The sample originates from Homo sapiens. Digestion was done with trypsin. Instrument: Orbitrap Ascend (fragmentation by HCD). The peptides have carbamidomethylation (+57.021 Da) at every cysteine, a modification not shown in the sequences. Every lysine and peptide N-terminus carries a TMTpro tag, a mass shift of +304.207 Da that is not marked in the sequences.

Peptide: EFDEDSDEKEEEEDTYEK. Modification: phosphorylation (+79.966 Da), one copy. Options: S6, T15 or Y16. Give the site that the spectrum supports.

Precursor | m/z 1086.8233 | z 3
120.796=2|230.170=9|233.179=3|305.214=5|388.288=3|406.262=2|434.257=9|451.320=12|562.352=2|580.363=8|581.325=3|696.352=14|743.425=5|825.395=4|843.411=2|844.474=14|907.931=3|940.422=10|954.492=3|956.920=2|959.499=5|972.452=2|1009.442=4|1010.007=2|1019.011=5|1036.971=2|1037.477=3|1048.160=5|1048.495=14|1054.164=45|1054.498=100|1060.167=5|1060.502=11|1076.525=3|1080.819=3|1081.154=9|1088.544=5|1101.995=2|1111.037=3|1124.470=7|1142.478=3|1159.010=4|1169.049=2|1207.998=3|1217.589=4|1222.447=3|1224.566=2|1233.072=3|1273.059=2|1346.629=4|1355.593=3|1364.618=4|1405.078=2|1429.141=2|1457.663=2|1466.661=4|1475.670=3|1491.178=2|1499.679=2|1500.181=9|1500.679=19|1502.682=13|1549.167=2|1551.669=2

The site that agrees with y4 at 844.474, y5 at 959.499 and y11++ at 1019.011 is S6 and not T15. S6 fits y3 at 743.425, y4 at 844.474 and y5 at 959.499; the alternative, Y16, fails to. The peptide is EFDEDS(ph)DEKEEEEDTYEK, with the modification on S6.

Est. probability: 99%
Assigned peaks: 305.21 intact tag, 406.26 a1, 434.26 b1, 451.32 y1, 562.35 y2-H2O, 580.36 y2, 581.33 b2, 696.35 b3, 743.43 y3, 825.40 b4, 843.41 b9-H3PO4++, 844.47 y4, 907.93 b10-H3PO4++, 940.42 b5, 954.49 y10++, 956.92 b10++, 959.50 y5, 972.45 b11-H3PO4++, 1009.44 b6-H3PO4, 1010.01 y11-H2O++, 1019.01 y11++, 1036.97 b12-H3PO4++, 1037.48 b12-H3PO4++ 13C, 1054.16 parent-H3PO4+++, 1054.50 parent-H3PO4+++ 13C, 1076.53 y12++, 1080.82 parent-H2O+++, 1081.15 parent-NH3+++, 1088.54 y6, 1111.04 y13-H3PO4++, 1124.47 b7-H3PO4, 1159.01 b14-H3PO4++, 1208.00 b14++, 1217.59 y7, 1222.45 b7, 1233.07 y15-H3PO4++, 1273.06 y15-H2O++, 1346.63 y8, 1355.59 b17-H3PO4++, 1457.66 y9-H2O, 1475.67 y9